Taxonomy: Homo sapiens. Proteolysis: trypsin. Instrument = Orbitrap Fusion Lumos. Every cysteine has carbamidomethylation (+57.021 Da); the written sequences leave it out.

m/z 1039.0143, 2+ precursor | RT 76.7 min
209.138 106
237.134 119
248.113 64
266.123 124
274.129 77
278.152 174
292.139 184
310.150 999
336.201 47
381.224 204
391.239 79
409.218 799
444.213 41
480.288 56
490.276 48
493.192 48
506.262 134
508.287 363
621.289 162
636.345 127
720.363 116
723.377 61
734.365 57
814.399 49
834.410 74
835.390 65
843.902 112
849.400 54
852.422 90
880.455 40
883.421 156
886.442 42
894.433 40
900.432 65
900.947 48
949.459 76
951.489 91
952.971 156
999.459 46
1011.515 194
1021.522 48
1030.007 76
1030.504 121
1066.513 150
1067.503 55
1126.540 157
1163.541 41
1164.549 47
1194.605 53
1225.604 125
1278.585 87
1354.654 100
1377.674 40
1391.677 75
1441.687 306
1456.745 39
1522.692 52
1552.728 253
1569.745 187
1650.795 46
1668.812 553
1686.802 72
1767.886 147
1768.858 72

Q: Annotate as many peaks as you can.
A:
y2: 278.152
y3: 391.239
y4: 506.262
y5: 621.289
y6: 720.363
y7: 883.421
y8: 1011.515
y9: 1126.540
y10: 1225.604
y11: 1354.654
y12: 1441.687
y13: 1569.745
y14: 1668.812
y15: 1767.886
y16(2+): 952.971
b3: 310.150
b4: 409.218
b5: 508.287
b6: 636.345
b7: 723.377
b8: 852.422
b9: 951.489
b10: 1066.513
b11: 1194.605
b13: 1456.745
b15: 1686.802
b15(2+): 843.902
b16(2+): 900.432
y13-NH3: 1552.728
y14-H2O: 1650.795
b3-H2O: 292.139
b5-H2O: 490.276
b8-H2O: 834.410
b8-NH3: 835.390
a4: 381.224
p-H2O(2+): 1030.007
p-NH3(2+): 1030.504
int(HV-CO): 209.138
int(HV): 237.134
int(HVV): 336.201
int(YVDD): 493.192

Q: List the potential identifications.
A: ATHVVQSEVDKYVDDIMK (confidence 0.99)

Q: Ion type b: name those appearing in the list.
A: b3, b4, b5, b6, b7, b8, b9, b10, b11, b13, b15 and b16.